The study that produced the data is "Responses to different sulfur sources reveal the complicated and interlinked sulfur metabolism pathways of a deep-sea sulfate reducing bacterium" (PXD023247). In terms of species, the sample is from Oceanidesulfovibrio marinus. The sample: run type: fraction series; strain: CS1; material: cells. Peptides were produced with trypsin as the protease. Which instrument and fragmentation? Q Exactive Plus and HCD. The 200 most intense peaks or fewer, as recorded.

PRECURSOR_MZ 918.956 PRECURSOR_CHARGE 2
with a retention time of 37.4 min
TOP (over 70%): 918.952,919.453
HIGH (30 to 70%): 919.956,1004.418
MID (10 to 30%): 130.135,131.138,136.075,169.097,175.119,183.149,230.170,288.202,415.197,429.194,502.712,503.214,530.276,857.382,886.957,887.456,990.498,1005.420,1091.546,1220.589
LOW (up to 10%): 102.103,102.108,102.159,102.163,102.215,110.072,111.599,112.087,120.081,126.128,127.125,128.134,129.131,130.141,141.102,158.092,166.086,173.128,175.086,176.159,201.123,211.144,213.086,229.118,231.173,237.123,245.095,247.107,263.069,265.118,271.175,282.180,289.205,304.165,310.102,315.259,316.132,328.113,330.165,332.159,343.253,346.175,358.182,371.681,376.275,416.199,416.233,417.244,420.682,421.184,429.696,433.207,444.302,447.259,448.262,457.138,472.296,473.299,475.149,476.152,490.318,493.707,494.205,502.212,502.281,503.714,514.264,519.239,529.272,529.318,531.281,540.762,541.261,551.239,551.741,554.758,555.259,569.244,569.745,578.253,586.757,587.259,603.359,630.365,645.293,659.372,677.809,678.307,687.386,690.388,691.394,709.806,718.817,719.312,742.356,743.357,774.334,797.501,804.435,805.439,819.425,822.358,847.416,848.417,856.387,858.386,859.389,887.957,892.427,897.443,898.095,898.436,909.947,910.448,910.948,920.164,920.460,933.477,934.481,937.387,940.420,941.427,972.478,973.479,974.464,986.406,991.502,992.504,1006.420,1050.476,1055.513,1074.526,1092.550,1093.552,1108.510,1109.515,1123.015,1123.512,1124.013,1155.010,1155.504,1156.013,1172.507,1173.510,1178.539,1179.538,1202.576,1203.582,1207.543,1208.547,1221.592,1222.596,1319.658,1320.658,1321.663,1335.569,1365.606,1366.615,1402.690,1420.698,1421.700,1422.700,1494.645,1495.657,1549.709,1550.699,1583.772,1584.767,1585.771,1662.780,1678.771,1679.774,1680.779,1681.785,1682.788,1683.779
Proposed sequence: [TMT6plex]-LEGTGC[Carbamidomethyl]W[Oxidation]ELEELR [0.75]
Neutral mass: 1835.897 Da
Fragment assignments:
ion	m/z
Imm-R-NH3	112.09
tag reporter	126.13
tag reporter	127.13
tag reporter	128.13
tag reporter	129.13
tag reporter	130.14
tag reporter	130.14
tag reporter	131.14
y1-NH3	158.09
y1	175.12
cleaved tag	230.17
cleaved tag+i	231.17
y2-NH3	271.18
y2	288.20
y2+i	289.21
a1	315.26
b1	343.25
y3	417.24
a2	444.30
b2	472.30
b2+i	473.30
b3	529.32
b4	630.37
y5	659.37
b5	687.39
a6	819.43
b6	847.42
b6+i	848.42
parent-H2O^2	909.95
parent-H2O^2+i	910.45
parent-H2O^2+2i	910.95
parent^2	918.95
parent^2+i	919.45
parent^2+2i	919.96
parent^2+3i	920.46
y7-H2O	972.48
y7-H2O+i	973.48
b8	1178.54
b8+i	1179.54
y9	1207.54
y9+i	1208.55
y11	1365.61
y11+i	1366.62
y12	1494.65
y12+i	1495.66
b11	1549.71
b12	1662.78